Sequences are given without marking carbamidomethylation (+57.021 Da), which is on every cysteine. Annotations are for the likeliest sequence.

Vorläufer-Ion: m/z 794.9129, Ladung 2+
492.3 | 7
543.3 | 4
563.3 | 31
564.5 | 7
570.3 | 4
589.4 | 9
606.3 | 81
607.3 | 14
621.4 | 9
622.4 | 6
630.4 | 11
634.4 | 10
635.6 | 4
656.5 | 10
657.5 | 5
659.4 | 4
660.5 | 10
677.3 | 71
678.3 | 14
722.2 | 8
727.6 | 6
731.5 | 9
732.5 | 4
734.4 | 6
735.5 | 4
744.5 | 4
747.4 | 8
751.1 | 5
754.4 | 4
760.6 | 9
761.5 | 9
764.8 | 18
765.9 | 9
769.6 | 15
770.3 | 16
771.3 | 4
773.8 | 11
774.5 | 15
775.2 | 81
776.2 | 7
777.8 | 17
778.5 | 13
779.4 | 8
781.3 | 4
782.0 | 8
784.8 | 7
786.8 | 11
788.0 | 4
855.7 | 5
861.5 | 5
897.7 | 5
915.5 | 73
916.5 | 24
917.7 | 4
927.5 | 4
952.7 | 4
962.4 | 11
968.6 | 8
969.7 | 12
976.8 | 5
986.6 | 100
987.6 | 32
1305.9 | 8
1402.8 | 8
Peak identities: no assignments
Ranking: no reliable match
Precursor neutral mass: 1587.811 Da

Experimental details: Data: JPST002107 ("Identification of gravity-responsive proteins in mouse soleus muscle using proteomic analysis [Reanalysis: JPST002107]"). Material from Mus musculus was analysed. Sample conditions: strain: C57BL/6J; material: soleus muscle; treatment: hindlimb unloading. The proteins underwent trypsin digestion. The spectra were recorded on LTQ Orbitrap Elite. Fragment tolerance: 0.5 m/z.